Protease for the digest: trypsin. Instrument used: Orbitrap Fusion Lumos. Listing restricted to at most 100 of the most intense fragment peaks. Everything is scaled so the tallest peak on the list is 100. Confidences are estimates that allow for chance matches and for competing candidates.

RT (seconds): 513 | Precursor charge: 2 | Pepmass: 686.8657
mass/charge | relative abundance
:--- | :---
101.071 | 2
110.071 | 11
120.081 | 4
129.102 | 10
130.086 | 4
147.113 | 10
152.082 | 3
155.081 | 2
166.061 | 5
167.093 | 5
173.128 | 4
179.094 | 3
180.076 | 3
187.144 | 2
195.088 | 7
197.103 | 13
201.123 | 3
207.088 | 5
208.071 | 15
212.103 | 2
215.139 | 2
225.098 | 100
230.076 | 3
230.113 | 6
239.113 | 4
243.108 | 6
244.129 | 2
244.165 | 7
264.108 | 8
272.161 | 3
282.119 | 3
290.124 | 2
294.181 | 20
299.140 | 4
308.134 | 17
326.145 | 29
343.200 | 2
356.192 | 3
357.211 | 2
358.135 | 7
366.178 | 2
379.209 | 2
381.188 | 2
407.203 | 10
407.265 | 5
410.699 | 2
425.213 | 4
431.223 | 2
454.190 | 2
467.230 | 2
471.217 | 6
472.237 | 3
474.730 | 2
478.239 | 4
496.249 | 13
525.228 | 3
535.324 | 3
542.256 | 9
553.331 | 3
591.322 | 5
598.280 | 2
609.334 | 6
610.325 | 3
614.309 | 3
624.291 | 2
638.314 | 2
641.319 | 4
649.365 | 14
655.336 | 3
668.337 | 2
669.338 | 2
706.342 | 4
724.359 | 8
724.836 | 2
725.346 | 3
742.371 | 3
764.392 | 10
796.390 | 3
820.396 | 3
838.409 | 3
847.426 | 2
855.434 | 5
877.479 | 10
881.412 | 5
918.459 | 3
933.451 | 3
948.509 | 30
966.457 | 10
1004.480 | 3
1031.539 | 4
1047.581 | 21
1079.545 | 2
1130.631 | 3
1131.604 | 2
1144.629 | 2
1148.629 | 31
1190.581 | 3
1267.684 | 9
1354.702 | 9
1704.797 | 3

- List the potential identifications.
  * SHTVAIDNQIFK (prob. 99%)

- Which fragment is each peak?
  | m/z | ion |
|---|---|
| 147.11 | y(1) |
| 294.18 | y(2) |
| 407.27 | y(3) |
| 535.32 | y(4) |
| 649.37 | y(5) |
| 764.39 | y(6) |
| 877.48 | y(7) |
| 948.51 | y(8) |
| 1047.58 | y(9) |
| 1148.63 | y(10) |
| 225.10 | b(2) |
| 326.15 | b(3) |
| 425.21 | b(4) |
| 496.25 | b(5) |
| 609.33 | b(6) |
| 724.36 | b(7) |
| 838.41 | b(8) |
| 966.46 | b(9) |
| 1079.55 | b(10) |
| 129.10 | y(1)-H2O |
| 130.09 | y(1)-NH3 |
| 1131.60 | y(10)-NH3 |
| 1267.68 | y(11)-H2O |
| 207.09 | b(2)-H2O |
| 308.13 | b(3)-H2O |
| 407.20 | b(4)-H2O |
| 478.24 | b(5)-H2O |
| 591.32 | b(6)-H2O |
| 820.40 | b(8)-H2O |
| 410.70 | b(8)-H2O++ |
| 474.73 | b(9)-H2O++ |
| 197.10 | a(2) |
| 230.08 | internal DN |
| 239.11 | internal HT |
| 243.11 | internal NQ |
| 272.16 | internal TVA |
| 356.19 | internal NQI |
| 358.14 | internal DNQ |
| 471.22 | internal IDNQ |
| 101.07 | imm(Q) |
| 110.07 | imm(H) |
| 120.08 | imm(F) |
Probable second peptide in the scan: LSPGGSLADAWAHQEGTHPK, charge 3, m/z 687.01; its peaks: b(2) 201.12, y(2) 244.17, y(6) 668.34, y(7) 796.39, y(8) 933.45, y(16) 1704.80